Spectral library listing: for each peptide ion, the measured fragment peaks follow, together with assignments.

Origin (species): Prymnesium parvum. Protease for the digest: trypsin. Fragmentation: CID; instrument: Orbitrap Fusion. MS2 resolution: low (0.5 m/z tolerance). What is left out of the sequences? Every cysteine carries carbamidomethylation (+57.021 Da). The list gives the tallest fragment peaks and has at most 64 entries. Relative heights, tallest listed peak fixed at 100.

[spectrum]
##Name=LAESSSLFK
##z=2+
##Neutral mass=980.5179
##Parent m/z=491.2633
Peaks
147.1 = 2 y1
157.1 = 16 a2
185.1 = 44 b2
185.5 = 2
186.1 = 4
201.2 = 3
207.1 = 2
217.2 = 1
219.1 = 2
247.2 = 2
249.2 = 4
277.2 = 3 y2-NH3
293.9 = 1
294.3 = 7 y2
314.2 = 12 b3
315.2 = 2
383.2 = 2
390.2 = 3
390.7 = 2
399.3 = 4 y7++
399.7 = 2
401.2 = 6 b4
407.3 = 3 y3
468.2 = 2
470.1 = 1
473.3 = 4
473.7 = 1
476.1 = 1
481.5 = 1
482.4 = 33 parent-H2O++
485.4 = 2
581.3 = 6 y5
582.4 = 4
598.3 = 5
598.8 = 3
600.3 = 3
608.5 = 1
619.5 = 1
623.9 = 3
633.3 = 1
635.9 = 1
636.8 = 1
668.4 = 26 y6
669.4 = 12 y6 M+1
671.3 = 1
688.4 = 1
705.2 = 1
707.5 = 1
735.4 = 5
736.4 = 2
746.5 = 2
747.7 = 1
779.5 = 2
782.5 = 1
796.9 = 2
797.4 = 100 y7
798.5 = 43 y7 M+1
818.3 = 1
835.4 = 3 b8
836.4 = 1 b8 M+1
868.5 = 15 y8
869.0 = 1
869.4 = 5
869.7 = 1
Probability correct: 99%

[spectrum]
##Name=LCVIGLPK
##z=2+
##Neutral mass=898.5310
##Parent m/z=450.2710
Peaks
131.2 = 10
147.2 = 3 y1
175.1 = 3
225.2 = 5
233.2 = 18
234.2 = 11
235.2 = 3
242.2 = 22
244.2 = 23 y2
245.2 = 7
246.1 = 9 a2
247.0 = 2
257.1 = 15
258.1 = 9
259.1 = 3
261.1 = 14
262.1 = 9
272.2 = 3
274.2 = 54 b2
275.1 = 28
276.2 = 9
282.2 = 9
283.2 = 4
306.3 = 5
355.1 = 4 b3-H2O
373.2 = 16 b3
374.2 = 10
375.1 = 3
391.3 = 3
394.2 = 5
394.7 = 7
397.1 = 3
414.3 = 12 y4
415.3 = 10
416.3 = 3
433.1 = 8
441.8 = 4
442.3 = 9
442.7 = 7
486.2 = 3
488.3 = 3
511.3 = 4
527.3 = 21 y5
528.3 = 27
529.3 = 4
543.3 = 3 b5
544.2 = 3
547.3 = 9
596.4 = 4
626.4 = 53 y6
627.0 = 3
627.5 = 100
628.4 = 28
639.4 = 15
640.4 = 32
641.3 = 14
656.4 = 4 b6
657.5 = 12
658.4 = 4
660.4 = 40
753.3 = 3
754.4 = 6
787.4 = 11
788.4 = 7
Probability correct: 99%

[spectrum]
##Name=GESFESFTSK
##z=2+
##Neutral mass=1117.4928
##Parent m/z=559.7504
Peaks
159.0 = 1
170.1 = 1
187.1 = 18 b2
207.2 = 1
234.2 = 5 y2
235.2 = 2
256.1 = 2 b3-H2O
274.2 = 8 b3
335.2 = 12 y3
336.2 = 2
358.1 = 1
364.2 = 1
375.2 = 3
376.2 = 2
393.2 = 3 a4
403.1 = 11 b4-H2O
404.2 = 2 b4-H2O M+1
421.2 = 6 b4
457.7 = 8 y8-H2O++
458.2 = 6
466.7 = 12 y8++
467.2 = 9
482.3 = 11 y4
483.3 = 2 y4 M+1
517.6 = 1
522.2 = 1
525.3 = 2
532.2 = 6 b5-H2O
533.1 = 1 b5-H2O M+1
541.7 = 6
542.3 = 9
546.7 = 1
550.2 = 8 b5
550.7 = 100 parent-H2O++
551.3 = 61
553.9 = 1
569.3 = 25 y5
570.3 = 6 y5 M+1
586.3 = 1
600.5 = 1
605.1 = 1
619.3 = 1
637.3 = 5 b6
638.3 = 2 b6 M+1
687.4 = 1
698.3 = 27 y6
699.3 = 9 y6 M+1
766.3 = 2 b7-H2O
784.3 = 5 b7
785.3 = 2 b7 M+1
845.4 = 18 y7
846.4 = 8 y7 M+1
867.2 = 2
885.3 = 4 b8
886.4 = 1 b8 M+1
914.4 = 3 y8-H2O
932.5 = 50 y8
933.5 = 25 y8 M+1
954.4 = 1
972.4 = 2
Probability correct: 99%